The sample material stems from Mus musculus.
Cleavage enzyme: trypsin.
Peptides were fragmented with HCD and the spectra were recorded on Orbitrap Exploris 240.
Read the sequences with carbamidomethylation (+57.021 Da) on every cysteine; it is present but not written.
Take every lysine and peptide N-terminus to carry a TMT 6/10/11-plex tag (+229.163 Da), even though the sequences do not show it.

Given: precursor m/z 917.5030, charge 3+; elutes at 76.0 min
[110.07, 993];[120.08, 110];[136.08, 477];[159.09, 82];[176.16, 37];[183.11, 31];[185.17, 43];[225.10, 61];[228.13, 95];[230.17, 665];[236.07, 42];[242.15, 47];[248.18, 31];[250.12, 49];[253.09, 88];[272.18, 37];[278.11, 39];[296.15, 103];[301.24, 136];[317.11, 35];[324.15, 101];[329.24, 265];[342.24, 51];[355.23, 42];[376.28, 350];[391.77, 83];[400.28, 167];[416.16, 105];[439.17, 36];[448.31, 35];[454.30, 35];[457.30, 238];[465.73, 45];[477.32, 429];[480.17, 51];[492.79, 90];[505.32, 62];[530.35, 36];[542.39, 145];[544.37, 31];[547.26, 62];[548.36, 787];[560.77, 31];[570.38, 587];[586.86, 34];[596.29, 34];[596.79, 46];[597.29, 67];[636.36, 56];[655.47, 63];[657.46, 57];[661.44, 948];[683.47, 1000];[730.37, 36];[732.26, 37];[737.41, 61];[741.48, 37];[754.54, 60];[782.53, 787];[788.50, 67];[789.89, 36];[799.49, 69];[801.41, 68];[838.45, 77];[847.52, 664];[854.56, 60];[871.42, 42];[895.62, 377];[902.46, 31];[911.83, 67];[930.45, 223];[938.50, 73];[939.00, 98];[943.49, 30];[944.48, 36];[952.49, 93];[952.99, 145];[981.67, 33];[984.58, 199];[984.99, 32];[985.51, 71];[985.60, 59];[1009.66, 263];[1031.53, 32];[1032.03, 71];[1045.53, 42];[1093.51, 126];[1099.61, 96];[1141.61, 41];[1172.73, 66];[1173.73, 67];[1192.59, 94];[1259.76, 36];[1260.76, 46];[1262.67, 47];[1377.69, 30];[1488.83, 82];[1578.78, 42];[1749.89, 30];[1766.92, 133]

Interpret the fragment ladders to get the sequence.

The 3+ precursor ion, m/z 917.5030, has neutral mass 2749.487 Da.

Starting from water plus a proton (19.018), the y series reads from the C-terminus:
y1 376.28: +357.26 = K(+229.16)
y2 477.32: +101.04 = T
y3 548.36: +71.04 = A
y4 661.44: +113.08 = L/I
y5 847.52: +186.08 = W
y6 984.58: +137.06 = H
y7 1099.61: +115.03 = possibly D
y8 1262.67: +163.06 = Y
y9 1377.69: +115.02 = D
y11 1578.78: +201.09 = a gap that fits N + S (order open)
What is left from the last y ion to MH+: 1171.71 = an unresolved gap

The b series is read from the N-terminus and starts from a proton (1.007):
b1 329.24: +328.23 = V with the terminal +229.16
b2 400.28: +71.04 = A
b3 457.30: +57.02 = G
b4 570.38: +113.08 = L/I
b5 683.47: +113.09 = L/I
b6 782.53: +99.06 = V
b7 895.62: +113.09 = L/I
b8 1009.66: +114.04 = N
b9 1172.73: +163.07 = Y
b10 1259.76: +87.03 = S
b12 1488.83: +229.07 = a gap that fits D + N (order open)
b14 1766.92: +278.09 = a gap that fits D + Y, or F + M, or M + M(+15.99) (order open)

b 1259.76 plus y 1377.69 differs from the neutral mass plus two protons by 114.05 = N

That gives VAGLLVLNYSNDY[gap 115.03]HWLATK; these steps do not settle the rest. I and L are not distinguished.

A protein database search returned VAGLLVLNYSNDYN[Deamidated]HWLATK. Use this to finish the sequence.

115.03 Da is N[Deamidated], whose residues add up to 115.027.
Peptide mass: 2749.484 Da (calculated).

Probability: 0.99
Explained peaks:
- 110.07: H immonium
- 136.08: Y immonium
- 159.09: W immonium
- 225.10: internal N[Deamidated]H-CO
- 228.13: internal LN
- 230.17: whole tag
- 242.15: internal AGL
- 250.12: internal NY-CO
- 253.09: internal N[Deamidated]H
- 278.11: internal NY
- 296.15: internal HW-CO
- 301.24: a1
- 317.11: internal SND
- 324.15: internal HW
- 329.24: b1
- 355.23: internal AGLL
- 376.28: y1
- 400.28: b2
- 416.16: internal YN[Deamidated]H
- 439.17: internal N[Deamidated]HW
- 457.30: b3
- 477.32: y2
- 480.17: internal YSND
- 492.79: y6++
- 530.35: y3-H2O
- 542.39: a4
- 548.36: y3
- 570.38: b4
- 655.47: a5
- 661.44: y4
- 683.47: b5
- 754.54: a6
- 782.53: b6
- 789.89: y11++
- 847.52: y5
- 871.42: y12++
- 895.62: b7
- 911.83: precursor-NH3+++
- 943.49: b15-H2O++
- 952.49: b15++
- 952.99: b15++ iso1
- 981.67: a8
- 984.58: y6
- 984.99: y14++
- 1009.66: b8
- 1045.53: b16++
- 1099.61: y7
- 1172.73: b9
- 1173.73: b9 iso1
- 1259.76: b10
- 1260.76: b10 iso1
- 1262.67: y8
- 1377.69: y9
- 1488.83: b12
- 1578.78: y11
- 1749.89: b14-NH3
- 1766.92: b14